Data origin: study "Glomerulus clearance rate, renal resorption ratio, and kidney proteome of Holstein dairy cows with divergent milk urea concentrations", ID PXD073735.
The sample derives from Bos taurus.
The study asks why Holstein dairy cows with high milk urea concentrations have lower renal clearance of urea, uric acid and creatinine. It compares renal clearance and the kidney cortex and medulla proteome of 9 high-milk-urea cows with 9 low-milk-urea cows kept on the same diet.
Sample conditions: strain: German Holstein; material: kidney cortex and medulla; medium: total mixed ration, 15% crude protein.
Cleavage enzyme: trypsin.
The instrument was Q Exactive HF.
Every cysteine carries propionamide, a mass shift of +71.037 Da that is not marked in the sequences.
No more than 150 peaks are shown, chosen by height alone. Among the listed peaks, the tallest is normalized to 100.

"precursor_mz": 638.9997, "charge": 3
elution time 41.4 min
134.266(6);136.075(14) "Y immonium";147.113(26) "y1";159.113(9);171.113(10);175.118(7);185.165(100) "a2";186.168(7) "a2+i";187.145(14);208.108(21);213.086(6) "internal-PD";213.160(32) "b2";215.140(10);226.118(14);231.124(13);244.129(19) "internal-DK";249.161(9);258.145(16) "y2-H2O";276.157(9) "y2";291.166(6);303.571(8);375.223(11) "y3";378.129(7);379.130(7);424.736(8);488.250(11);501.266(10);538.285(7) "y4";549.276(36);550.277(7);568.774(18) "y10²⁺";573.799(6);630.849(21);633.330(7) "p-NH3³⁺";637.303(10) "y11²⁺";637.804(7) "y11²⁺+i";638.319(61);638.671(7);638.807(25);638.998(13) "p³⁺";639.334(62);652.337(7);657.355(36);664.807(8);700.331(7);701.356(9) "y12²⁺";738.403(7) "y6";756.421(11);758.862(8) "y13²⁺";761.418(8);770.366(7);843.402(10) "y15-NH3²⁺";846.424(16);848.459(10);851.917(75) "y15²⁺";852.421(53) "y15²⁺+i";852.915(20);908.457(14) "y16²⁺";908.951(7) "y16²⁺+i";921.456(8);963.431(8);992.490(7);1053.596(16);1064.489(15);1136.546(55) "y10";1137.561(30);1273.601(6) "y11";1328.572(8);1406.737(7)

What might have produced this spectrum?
{"VISVDKHPDADSLYVEK": "firm"}

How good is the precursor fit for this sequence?
Theoretical m/z 638.9984; mass error +2.0 ppm.